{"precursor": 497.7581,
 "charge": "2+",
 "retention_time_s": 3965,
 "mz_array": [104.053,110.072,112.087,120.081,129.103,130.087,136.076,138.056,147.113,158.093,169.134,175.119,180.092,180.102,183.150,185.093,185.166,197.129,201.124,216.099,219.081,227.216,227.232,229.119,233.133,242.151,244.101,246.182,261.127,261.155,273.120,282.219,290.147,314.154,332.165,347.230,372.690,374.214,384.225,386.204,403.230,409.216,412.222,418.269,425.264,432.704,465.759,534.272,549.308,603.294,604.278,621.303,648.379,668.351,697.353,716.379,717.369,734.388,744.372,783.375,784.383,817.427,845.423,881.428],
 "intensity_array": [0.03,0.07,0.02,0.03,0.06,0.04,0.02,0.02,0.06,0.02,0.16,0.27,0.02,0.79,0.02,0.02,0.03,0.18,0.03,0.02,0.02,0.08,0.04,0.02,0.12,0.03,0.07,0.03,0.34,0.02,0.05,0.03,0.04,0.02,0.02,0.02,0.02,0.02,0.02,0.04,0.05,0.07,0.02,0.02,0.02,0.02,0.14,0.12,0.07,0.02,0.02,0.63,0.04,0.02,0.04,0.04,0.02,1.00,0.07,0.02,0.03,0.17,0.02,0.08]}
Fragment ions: 734.388 y6+; 621.303 y5+; 261.127 b2+; 175.119 y1+; 197.129 b2-CH4SO+; 817.427 y7-CH4SO+; 465.759 prec-CH4SO++; 233.133 a2+; 534.272 y4+; 881.428 y7+; 403.230 y3+; 273.120 y2-NH3+; 290.147 y2+; 716.379 y6-H2O+; 386.204 y3-NH3+; 104.053 immonium M; 201.124 int(IS); 219.081 int(SM); 314.154 int(ISM-H2O); 112.087 immonium R-NH3; 603.294 y5-H2O+; 717.369 y6-NH3+; 229.119 int(LD); 604.278 y5-NH3+; 374.214 b3+; 332.165 int(ISM); 432.704 y7-NH3++; 158.093 y1-NH3+
Peptide matches: {"LM(ox)ISMLDR": "near certain, 99%"}
Theoretical neutral mass: 993.4987 Da
Precursor mass error: +2.9 ppm
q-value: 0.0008
From protein: Sorcin (sri, F1R4I7)
Residues: 69-76
Taxon: Danio rerio
Neutral mass: 993.502 Da
Order taken from the database: none
Looks chimeric with: LPSAGVGDM(ox)VMATVK/3 at m/z 497.92, with 147.113 y1+; 246.182 y2+; 347.230 y3+; 418.269 y4+; 549.308 y5+; 648.379 y6+; 697.353 b8+

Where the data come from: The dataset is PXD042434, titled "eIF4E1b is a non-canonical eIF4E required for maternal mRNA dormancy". Origin (species): Danio rerio. Proteins were proteolysed with trypsin. Fragmented using HCD.